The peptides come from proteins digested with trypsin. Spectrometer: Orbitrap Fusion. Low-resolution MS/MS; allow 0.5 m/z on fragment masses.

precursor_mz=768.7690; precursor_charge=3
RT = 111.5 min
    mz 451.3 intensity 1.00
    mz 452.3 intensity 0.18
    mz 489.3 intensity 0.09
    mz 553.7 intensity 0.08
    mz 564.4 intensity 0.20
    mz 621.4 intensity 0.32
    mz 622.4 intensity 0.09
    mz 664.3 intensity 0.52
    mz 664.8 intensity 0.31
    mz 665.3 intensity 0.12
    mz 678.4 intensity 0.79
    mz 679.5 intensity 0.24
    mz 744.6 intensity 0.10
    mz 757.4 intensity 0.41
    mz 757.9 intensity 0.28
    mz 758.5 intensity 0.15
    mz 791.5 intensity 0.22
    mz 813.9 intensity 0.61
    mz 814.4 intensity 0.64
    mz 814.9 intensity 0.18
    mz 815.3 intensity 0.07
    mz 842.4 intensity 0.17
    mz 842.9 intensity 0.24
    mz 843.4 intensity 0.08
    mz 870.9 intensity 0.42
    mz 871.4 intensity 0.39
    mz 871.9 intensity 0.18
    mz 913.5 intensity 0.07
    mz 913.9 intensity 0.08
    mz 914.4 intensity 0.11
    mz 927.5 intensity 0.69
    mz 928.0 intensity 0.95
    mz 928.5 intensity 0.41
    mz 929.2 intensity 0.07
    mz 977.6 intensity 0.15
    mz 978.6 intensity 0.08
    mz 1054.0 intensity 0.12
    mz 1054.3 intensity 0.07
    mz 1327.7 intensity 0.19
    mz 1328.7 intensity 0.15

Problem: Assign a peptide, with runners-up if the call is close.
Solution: [+304.2071]-AFEYVGENIWLGGIK[+304.2071] 0.99

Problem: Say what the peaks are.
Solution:
451.3 y1+ +K[+304.2071]
564.4 y2+ +I
621.4 y3+ +G
678.4 y4+ +G
791.5 y5+ +L
977.6 y6+ +W
489.3 y6++
914.4 b5+
1327.7 b9+
664.3 b9++
757.4 b10++ +W
814.4 b11++ +L
842.9 b12++ +G
870.9 b13++ +G
928.0 b14++ +I
452.3 y1+ isotope
622.4 y3+ isotope
679.5 y4+ isotope
978.6 y6+ isotope
1328.7 b9+ isotope

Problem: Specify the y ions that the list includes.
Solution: y1, y2, y3, y4, y5 and y6.

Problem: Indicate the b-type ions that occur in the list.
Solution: b5, b9, b10, b11, b12, b13 and b14.